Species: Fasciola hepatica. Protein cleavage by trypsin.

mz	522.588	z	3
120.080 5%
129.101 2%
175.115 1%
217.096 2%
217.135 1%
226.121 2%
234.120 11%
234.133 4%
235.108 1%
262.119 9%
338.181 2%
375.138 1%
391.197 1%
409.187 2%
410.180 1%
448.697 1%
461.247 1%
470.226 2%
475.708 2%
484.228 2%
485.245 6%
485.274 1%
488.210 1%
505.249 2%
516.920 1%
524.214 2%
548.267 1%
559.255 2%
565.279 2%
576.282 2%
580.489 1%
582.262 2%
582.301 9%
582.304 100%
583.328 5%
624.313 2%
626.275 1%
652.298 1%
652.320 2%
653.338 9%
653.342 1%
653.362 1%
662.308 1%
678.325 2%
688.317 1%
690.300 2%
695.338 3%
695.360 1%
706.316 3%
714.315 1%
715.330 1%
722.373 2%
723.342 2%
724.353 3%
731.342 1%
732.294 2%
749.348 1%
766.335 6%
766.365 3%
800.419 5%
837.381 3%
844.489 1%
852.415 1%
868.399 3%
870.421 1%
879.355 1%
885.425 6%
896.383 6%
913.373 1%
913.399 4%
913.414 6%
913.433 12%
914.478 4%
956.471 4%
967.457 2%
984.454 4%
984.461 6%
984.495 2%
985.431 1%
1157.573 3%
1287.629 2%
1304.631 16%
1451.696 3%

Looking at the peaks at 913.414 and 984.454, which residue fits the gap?
Peak-to-peak difference 71.040; matches alanine (A), residue mass 71.037.

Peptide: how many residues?
It has 12 residues.

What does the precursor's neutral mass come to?
1564.742 Da, from (m/z − 1.00728) × 3.

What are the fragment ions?
y4 582.304
y10 1304.631
a2 234.120
b2 262.119
a7 885.425
b7-NH3 896.383
y3 485.245
b7 913.414
y6 800.419
imm. F 120.080
b8 984.454
y9 1157.573
b6 766.365
y11 1451.696
b8-NH3(2+) 484.228
y2 338.181
y4-NH3 565.279
y10-NH3 1287.629
b3 409.187
b4 524.214
a5 624.313
precursor-NH3(3+) 516.920
b7-NH3(2+) 448.697
int. KNFA 461.247
y5 653.342
int. FDK 391.197
b5 652.298

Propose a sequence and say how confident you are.
NFFDKNFAPFYR, probability 0.99

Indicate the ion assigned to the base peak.
The ion y4 accounts for m/z 582.304: the last 4 residues (PFYR), charge 1+.

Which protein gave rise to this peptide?
Niemann-Pick C1 protein (D915_000724, A0A4E0RLU6), residues 295 to 306.